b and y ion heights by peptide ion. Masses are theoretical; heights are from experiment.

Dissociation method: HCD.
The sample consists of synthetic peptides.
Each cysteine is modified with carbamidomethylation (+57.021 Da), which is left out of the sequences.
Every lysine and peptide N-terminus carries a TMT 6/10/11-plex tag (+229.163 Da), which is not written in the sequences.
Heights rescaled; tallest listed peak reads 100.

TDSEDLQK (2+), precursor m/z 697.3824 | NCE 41
(331.218,14) = b1
(376.276,48) = y1
(446.245,51) = b2
(504.334,25) = y2
(533.277,12) = b3
(617.418,44) = y3
(662.319,16) = b4
(732.445,15) = y4
(777.346,100) = b5
(890.430,19) = b6
(948.520,24) = y6
(1018.489,18) = b7
(1063.547,11) = y7

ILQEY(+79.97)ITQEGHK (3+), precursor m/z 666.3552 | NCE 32
(257.171,40) = y2++
(285.682,40) = y3++
(343.254,23) = b1
(350.203,33) = y4++
(376.276,100) = y1
(414.232,17) = y5++
(456.338,22) = b2
(464.756,41) = y6++
(513.335,36) = y2
(521.298,10) = y7++
(570.356,80) = y3
(584.397,22) = b3
(699.399,57) = y4
(713.440,49) = b4
(811.395,16) = b11++
(827.457,22) = y5
(827.906,10) = y11++
(928.505,24) = y6
(956.469,57) = b5
(1069.553,35) = b6
(1170.601,15) = b7
(1298.660,9) = b8
(1427.702,11) = b9
(1484.724,5) = b10

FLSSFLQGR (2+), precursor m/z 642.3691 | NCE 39
(175.119,64) = y1
(232.140,23) = y2
(360.199,16) = y3
(377.239,100) = b1
(473.283,13) = y4
(490.323,41) = b2
(577.355,26) = b3
(620.352,12) = y5
(664.387,68) = b4
(707.383,18) = y6
(794.416,51) = y7
(811.455,78) = b5
(907.500,48) = y8
(924.539,35) = b6
(1052.598,11) = b7
(1109.619,13) = b8

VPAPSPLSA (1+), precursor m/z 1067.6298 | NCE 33
(177.087,2) = y2
(290.171,2) = y3
(329.239,100) = b1
(387.224,62) = y4
(426.291,12) = b2
(474.256,7) = y5
(497.328,56) = b3
(571.309,58) = y6
(594.381,2) = b4
(642.346,8) = y7
(681.413,19) = b5
(739.398,56) = y8
(891.550,4) = b7
(978.582,3) = b8

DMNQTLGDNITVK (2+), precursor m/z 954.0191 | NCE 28
(345.197,32) = b1
(376.276,100) = y1
(475.344,31) = y2
(476.238,19) = b2
(576.392,54) = y3
(590.281,18) = b3
(689.476,14) = y4
(718.339,29) = b4
(803.519,86) = y5
(819.387,32) = b5
(918.546,11) = y6
(932.471,68) = b6
(975.567,56) = y7
(989.492,11) = b7
(1088.651,22) = y8
(1104.519,57) = b8
(1189.699,20) = y9
(1218.562,17) = b9
(1317.758,7) = y10
(1331.646,21) = b10
(1431.800,10) = y11
(1432.694,15) = b11
(1531.762,19) = b12
(1562.841,8) = y12

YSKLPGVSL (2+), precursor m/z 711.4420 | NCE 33
(132.102,1) = y1
(219.134,7) = y2
(318.202,1) = y3
(393.234,15) = b1
(472.277,30) = y5
(475.807,71) = b4++
(480.266,5) = b2
(524.334,4) = b5++
(552.845,49) = b6++
(585.361,4) = y6
(602.379,100) = b7++
(645.895,47) = b8++
(837.523,6) = b3
(942.619,2) = y7
(950.608,13) = b4
(1029.651,6) = y8
(1047.660,1) = b5
(1104.682,1) = b6
(1203.750,1) = b7